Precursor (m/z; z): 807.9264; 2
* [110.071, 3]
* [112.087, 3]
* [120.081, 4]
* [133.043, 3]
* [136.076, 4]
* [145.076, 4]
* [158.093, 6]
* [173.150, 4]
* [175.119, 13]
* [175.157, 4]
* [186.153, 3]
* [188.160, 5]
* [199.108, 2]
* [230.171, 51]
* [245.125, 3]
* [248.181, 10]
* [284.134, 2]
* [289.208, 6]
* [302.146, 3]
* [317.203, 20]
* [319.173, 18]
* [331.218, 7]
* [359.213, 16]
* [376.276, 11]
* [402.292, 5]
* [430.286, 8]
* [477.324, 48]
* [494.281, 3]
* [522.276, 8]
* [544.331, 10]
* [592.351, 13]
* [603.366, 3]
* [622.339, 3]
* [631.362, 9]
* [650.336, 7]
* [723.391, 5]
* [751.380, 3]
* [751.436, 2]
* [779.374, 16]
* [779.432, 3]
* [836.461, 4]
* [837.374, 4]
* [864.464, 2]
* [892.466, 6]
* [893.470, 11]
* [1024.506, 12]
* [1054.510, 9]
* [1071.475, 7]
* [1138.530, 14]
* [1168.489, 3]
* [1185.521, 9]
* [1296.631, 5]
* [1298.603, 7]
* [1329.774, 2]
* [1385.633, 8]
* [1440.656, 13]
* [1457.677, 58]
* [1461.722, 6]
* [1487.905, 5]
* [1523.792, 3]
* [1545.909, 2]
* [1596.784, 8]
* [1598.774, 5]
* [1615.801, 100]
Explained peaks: {"376.28": "y1", "477.32": "y2", "592.35": "y3", "723.39": "y4", "359.21": "b1", "522.28": "b2", "650.34": "b3", "779.37": "b4", "892.47": "b5", "1138.53": "b7", "331.22": "a1", "494.28": "a2", "622.34": "a3", "751.38": "a4", "864.46": "a5", "136.08": "immonium Y", "230.17": "whole tag"}
Call: [+229.1629]-EYQELMN[+0.9840]TK[+229.1629] [high]
Modifications: a TMT 6/10/11-plex tag on the N-terminus, deamidation on N7 and a TMT 6/10/11-plex tag on K9
Formula: C65[13C]8H117N13[15N]2O23S
Error: +0.4 ppm
Bonds covered: 8 of 8
Order taken from the database: none

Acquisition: The sample analysed here came from Homo sapiens. Sample conditions: material: esophageal biopsy; multiplexed: Barrett's esophagus, paired adjacent normal and non-Barrett's control biopsies. Proteolysis was carried out with trypsin. The peptides were measured on Q Exactive HF-X. These are deconvoluted peaks, so an ion of higher charge, the precursor included, can appear at its 1+ m/z.